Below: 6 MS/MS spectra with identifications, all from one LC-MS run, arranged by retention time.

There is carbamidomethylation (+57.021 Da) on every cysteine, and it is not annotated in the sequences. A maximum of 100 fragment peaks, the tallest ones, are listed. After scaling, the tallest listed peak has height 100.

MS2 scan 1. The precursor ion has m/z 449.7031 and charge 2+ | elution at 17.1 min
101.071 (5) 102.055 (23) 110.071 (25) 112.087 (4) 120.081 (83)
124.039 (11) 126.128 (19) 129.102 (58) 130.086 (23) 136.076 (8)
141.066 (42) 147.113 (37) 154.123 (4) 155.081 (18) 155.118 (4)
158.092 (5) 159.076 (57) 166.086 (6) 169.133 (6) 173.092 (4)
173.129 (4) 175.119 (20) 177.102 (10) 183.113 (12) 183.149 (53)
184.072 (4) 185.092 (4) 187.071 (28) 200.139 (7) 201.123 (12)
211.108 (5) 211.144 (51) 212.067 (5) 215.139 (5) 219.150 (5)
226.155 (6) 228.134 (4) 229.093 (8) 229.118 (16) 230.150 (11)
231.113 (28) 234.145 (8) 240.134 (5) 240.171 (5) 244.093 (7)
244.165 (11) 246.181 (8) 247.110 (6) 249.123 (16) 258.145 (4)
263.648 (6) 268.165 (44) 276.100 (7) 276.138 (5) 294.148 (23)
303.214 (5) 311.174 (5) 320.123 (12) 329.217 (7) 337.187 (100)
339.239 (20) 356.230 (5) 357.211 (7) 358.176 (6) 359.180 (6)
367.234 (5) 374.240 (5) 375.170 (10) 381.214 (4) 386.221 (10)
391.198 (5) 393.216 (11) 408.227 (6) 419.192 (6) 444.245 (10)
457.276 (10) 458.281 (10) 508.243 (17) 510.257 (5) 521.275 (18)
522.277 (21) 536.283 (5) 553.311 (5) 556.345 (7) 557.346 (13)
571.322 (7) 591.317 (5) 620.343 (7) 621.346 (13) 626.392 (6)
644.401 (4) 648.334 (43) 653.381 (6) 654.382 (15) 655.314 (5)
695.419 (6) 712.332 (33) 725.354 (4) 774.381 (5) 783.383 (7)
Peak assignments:
mz,ion
147.11,y1
294.15,y2
393.22,y3
508.24,y4
655.31,y5
712.33,y6
187.07,b2
244.09,b3
129.10,y1-H2O
130.09,y1-NH3
230.15,y2-CH4SO
276.14,y2-H2O
329.22,y3-CH4SO
444.25,y4-CH4SO
591.32,y5-CH4SO
648.33,y6-CH4SO
159.08,a2
320.12,int(GFD)
419.19,int(GFDV)
102.06,imm E
120.08,imm F
Best hit: GEGFDVM(+15.99)K
How sure: 0.99
Formula: C38H59N9O14S
Error: +1.6 ppm
Source protein: Developmentally-regulated GTP-binding protein 2 (DRG2, P55039)
Position in protein: 52-59
Protein's organism: Homo sapiens

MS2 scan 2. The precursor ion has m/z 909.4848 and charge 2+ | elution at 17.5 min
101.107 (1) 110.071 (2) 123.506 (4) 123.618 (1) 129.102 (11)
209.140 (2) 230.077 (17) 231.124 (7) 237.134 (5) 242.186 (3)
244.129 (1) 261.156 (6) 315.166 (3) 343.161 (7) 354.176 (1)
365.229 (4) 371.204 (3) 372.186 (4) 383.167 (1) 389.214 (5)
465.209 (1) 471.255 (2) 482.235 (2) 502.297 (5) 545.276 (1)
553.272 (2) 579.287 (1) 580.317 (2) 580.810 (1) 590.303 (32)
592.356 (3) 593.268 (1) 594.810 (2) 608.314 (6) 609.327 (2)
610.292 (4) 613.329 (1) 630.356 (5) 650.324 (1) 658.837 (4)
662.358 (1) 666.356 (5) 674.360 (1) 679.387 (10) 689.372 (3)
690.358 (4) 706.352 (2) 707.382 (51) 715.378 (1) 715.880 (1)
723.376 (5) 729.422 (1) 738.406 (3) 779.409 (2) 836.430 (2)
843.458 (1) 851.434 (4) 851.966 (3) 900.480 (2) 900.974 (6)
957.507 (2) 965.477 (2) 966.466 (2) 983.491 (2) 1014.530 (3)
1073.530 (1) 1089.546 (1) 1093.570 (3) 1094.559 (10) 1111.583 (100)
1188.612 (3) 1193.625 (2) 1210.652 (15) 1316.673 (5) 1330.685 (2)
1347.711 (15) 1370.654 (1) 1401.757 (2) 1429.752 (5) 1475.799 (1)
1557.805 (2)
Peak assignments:
mz,ion
261.16,y2
389.21,y3
502.30,y4
630.36,y5
729.42,y6
900.48,y8
957.51,y9
1014.53,y10
1111.58,y11
1210.65,y12
1347.71,y13
674.36,y13^2+
1475.80,y14
738.41,y14^2+
851.97,y16^2+
230.08,b2
343.16,b3
471.26,b4
608.31,b5
707.38,b6
1089.55,b11
545.28,b11^2+
1188.61,b12
594.81,b12^2+
1316.67,b13
658.84,b13^2+
1429.75,b14
715.38,b14^2+
1557.81,b15
779.41,b15^2+
836.43,b16^2+
129.10,y1-H2O
244.13,y2-NH3
371.20,y3-H2O
372.19,y3-NH3
613.33,y5-NH3
1094.56,y11-NH3
1193.63,y12-NH3
1330.69,y13-NH3
590.30,b5-H2O
689.37,b6-H2O
690.36,b6-NH3
650.32,b13-NH3^2+
315.17,a3
580.32,a5
679.39,a6
1401.76,a14
900.97,precursor-NH3^2+
209.14,int(HV-CO)
237.13,int(HV)
242.19,int(IK)
365.23,int(KHV)
383.17,int(PGGGN)
482.24,int(PGGGNV)
101.11,imm K
110.07,imm H
715.88,b14^2+ 13C
Best hit: DNIKHVPGGGNVQIQNK
How sure: 0.99
Formula: C77H128N26O25
Error: +0.4 ppm
Source protein: Microtubule-associated protein 4 (MAP4, P27816)
Position in protein: 1012-1028
Protein's organism: Homo sapiens

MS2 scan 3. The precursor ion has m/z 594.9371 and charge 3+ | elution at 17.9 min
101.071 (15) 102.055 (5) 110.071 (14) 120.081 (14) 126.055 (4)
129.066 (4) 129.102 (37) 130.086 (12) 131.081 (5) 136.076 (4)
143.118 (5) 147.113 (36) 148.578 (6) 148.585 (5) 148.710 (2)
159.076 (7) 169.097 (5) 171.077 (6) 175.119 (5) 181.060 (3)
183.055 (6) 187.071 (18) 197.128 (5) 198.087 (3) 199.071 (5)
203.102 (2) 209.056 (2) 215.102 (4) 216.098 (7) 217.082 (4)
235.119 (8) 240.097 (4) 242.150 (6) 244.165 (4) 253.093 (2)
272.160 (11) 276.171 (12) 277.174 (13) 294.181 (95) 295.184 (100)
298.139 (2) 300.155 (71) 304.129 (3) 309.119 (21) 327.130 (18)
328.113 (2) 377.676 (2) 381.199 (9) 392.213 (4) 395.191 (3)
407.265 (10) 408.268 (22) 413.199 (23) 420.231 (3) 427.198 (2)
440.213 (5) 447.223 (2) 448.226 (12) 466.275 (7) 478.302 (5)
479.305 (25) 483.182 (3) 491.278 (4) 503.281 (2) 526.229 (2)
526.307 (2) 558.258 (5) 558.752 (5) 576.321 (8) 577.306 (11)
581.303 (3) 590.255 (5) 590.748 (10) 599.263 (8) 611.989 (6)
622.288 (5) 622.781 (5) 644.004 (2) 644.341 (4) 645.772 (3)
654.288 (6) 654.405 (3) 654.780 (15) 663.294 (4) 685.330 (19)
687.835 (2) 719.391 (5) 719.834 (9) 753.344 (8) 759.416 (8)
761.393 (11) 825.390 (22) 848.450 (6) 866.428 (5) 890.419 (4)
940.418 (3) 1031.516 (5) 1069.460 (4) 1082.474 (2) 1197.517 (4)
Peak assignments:
mz,ion
147.11,y1
466.28,y3
581.30,y4
825.39,y6
413.20,y6^2+
940.42,y7
1069.46,y8
1197.52,y9
599.26,y9^2+
663.29,y10^2+
719.83,y11^2+
217.08,b2
129.10,y1-H2O
130.09,y1-NH3
761.39,y6-CH4SO
381.20,y6-CH4SO^2+
526.23,y8-H2O^2+
590.26,y9-H2O^2+
590.75,y9-NH3^2+
654.29,y10-H2O^2+
654.78,y10-NH3^2+
687.84,y11-CH4SO^2+
199.07,b2-H2O
327.13,b3-H2O
328.11,b3-NH3
440.21,b4-H2O
102.06,a1
101.07,imm Q
136.08,imm Y
Best hit: ESQLQQEDPM(+15.99)DRYK
How sure: 0.99
Formula: C73H115N21O29S
Error: +0.2 ppm
Source protein: Rab GTPase-activating protein 1-like (RABGAP1L, Q5R372)
Position in protein: 798-811
Protein's organism: Homo sapiens

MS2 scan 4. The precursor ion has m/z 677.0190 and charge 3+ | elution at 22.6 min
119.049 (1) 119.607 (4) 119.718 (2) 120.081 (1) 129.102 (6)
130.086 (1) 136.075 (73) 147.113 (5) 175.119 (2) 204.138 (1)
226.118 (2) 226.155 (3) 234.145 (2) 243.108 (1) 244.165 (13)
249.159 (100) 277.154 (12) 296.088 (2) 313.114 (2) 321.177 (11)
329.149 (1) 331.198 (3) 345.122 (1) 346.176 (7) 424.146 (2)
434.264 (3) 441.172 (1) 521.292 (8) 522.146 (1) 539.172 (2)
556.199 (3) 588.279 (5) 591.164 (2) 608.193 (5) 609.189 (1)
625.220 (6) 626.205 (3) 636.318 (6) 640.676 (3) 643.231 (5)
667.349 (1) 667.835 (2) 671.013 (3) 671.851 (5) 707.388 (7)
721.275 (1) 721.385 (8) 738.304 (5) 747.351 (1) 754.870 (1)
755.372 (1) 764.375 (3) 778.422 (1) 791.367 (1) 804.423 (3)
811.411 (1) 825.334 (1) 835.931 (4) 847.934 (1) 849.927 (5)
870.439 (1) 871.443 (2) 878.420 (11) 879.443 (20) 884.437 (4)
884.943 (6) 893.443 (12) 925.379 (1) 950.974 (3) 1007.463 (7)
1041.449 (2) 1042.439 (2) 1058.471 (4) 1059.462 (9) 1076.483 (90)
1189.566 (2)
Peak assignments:
mz,ion
147.11,y1
244.17,y2
331.20,y3
588.28,y5
671.85,b12^2+
721.39,b13^2+
849.93,b15^2+
893.44,b16^2+
129.10,y1-H2O
130.09,y1-NH3
226.16,y2-H2O
754.87,y13-NH3^2+
811.41,y14-NH3^2+
226.12,b3-H2O
884.44,b16-H2O^2+
671.01,precursor-H2O^3+
120.08,imm F
755.37,y13-NH3^2+ 13C
884.94,b16-H2O^2+ 13C
Best hit: GSVFLRNPSRNNVPCSPK
How sure: 0.90
Formula: C86H141N29O26S
Error: +1.4 ppm

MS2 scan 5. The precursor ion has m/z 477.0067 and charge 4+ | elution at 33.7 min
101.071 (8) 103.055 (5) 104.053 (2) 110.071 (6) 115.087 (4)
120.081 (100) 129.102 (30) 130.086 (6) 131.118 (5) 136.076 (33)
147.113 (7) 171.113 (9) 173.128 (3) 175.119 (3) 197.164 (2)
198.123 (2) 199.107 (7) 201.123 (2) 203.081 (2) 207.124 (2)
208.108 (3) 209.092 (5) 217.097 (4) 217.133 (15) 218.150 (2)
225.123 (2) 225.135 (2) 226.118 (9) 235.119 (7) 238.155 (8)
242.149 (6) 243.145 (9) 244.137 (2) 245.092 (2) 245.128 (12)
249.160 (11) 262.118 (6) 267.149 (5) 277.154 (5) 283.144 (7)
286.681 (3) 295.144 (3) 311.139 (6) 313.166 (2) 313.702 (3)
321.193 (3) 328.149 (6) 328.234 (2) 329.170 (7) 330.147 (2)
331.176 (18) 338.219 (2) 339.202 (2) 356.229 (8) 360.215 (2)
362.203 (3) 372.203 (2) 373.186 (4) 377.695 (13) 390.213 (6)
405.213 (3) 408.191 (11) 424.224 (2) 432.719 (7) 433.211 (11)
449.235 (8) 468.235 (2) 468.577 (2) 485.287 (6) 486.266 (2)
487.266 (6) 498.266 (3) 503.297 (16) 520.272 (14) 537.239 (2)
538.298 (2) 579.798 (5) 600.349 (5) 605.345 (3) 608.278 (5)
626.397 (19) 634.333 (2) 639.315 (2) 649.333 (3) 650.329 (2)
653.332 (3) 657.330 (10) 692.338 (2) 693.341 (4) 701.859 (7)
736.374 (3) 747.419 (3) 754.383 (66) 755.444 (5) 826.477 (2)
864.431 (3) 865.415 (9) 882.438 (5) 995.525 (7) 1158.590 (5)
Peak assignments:
mz,ion
147.11,y1
218.15,y2
362.20,y4
449.24,y5
225.12,y5^2+
520.27,y6
657.33,y7
329.17,y7^2+
754.38,y8
377.70,y8^2+
882.44,y9
995.53,y10
498.27,y10^2+
1158.59,y11
579.80,y11^2+
653.33,y12^2+
701.86,y13^2+
262.12,b2
390.21,b3
503.30,b4
600.35,b5
747.42,b6
486.27,b12^3+
129.10,y1-H2O
130.09,y1-NH3
201.12,y2-NH3
639.32,y7-H2O
736.37,y8-H2O
864.43,y9-H2O
865.42,y9-NH3
432.72,y9-H2O^2+
433.21,y9-NH3^2+
693.34,y13-NH3^2+
245.09,b2-NH3
372.20,b3-H2O
373.19,b3-NH3
485.29,b4-H2O
243.15,b4-H2O^2+
198.12,int(QP-CO)
207.12,int(PH-CO)
217.13,int(PF-CO)
226.12,int(QP)
235.12,int(PH)
242.15,int(LQ)
245.13,int(PF)
249.16,int(YL-CO)
277.15,int(YL)
283.14,int(FY-CO)
311.14,int(FY)
339.20,int(LQP)
356.23,int(NKI)
405.21,int(YLQ)
408.19,int(PFY)
424.22,int(FYL)
537.24,int(PHASSG)
649.33,int(PFYLQ)
101.07,imm Q
110.07,imm H
120.08,imm F
136.08,imm Y
Best hit: FNKIPFYLQPHASSGAK
How sure: 0.99
Formula: C90H133N23O23
Error: +1.7 ppm
Source protein: WD repeat-containing protein 48 (WDR48, Q8TAF3)
Position in protein: 562-578
Protein's organism: Homo sapiens

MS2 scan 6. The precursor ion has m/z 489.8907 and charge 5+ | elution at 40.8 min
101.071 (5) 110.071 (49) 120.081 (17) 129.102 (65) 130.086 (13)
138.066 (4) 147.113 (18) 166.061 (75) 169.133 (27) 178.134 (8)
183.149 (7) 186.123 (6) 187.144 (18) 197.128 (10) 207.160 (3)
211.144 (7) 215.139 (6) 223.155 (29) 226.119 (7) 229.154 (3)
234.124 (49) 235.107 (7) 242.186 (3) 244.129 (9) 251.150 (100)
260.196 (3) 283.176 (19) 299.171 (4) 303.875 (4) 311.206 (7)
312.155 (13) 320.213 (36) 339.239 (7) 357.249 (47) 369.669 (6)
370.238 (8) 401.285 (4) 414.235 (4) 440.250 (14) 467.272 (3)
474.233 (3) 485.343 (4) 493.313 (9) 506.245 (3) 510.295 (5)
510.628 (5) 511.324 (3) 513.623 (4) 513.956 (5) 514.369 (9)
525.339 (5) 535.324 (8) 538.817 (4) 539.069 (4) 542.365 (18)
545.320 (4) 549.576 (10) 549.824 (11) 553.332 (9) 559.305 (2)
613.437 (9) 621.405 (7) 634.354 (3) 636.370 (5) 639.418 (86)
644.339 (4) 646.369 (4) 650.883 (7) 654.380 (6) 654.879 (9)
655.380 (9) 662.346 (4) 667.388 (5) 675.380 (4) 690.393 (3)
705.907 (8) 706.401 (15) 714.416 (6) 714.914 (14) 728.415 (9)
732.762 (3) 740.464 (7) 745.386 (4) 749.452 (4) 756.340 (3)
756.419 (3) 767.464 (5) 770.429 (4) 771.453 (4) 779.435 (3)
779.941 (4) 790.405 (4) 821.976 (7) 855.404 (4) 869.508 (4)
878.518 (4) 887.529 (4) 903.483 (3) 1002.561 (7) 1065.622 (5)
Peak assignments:
mz,ion
147.11,y1
260.20,y2
357.25,y3
485.34,y4
542.37,y5
639.42,y6
320.21,y6^2+
740.46,y7
887.53,y8
1002.56,y9
650.88,y12^2+
714.91,y13^2+
771.45,y14^2+
821.98,y15^2+
878.52,y16^2+
467.27,y21^5+
251.15,b2
690.39,b6
129.10,y1-H2O
130.09,y1-NH3
242.19,y2-H2O
339.24,y3-H2O
525.34,y5-NH3
705.91,y13-H2O^2+
706.40,y13-NH3^2+
223.16,a2
169.13,int(PV-CO)
183.15,int(PL-CO)
186.12,int(GK)
187.14,int(LT-CO)
197.13,int(PV)
211.14,int(PL)
215.14,int(LT)
244.13,int(DK)
283.18,int(PGK)
299.17,int(IQG)
312.16,int(PVD)
414.24,int(GLKD)
440.25,int(PVDK)
493.31,int(PGKPL)
553.33,int(PVDKL)
654.38,int(PVDKLT)
101.07,imm Q
110.07,imm H
120.08,imm F
Best hit: IHPVDKLTIQGLKDFTPGKPLK
How sure: 0.99
Formula: C114H189N29O30
Error: +0.7 ppm
Source protein: Aconitate hydratase, mitochondrial (ACO2, Q99798)
Position in protein: 718-739
Protein's organism: Homo sapiens
Looks chimeric with: RHPDYSVVLLLR [z=3] - y3 401.29, b4 506.25, y4 514.37, y5 613.44, b6 756.34, b7 855.40

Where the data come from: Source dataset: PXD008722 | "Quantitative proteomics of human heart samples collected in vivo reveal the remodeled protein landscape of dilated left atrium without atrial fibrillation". The origin of the sample is Homo sapiens. Experimental condition: material: right atrium biopsy; clinical group: mitral valve regurgitation; fraction: 6. Proteolysis was carried out with trypsin. The instrument in this experiment was Q Exactive; ions were fragmented by HCD.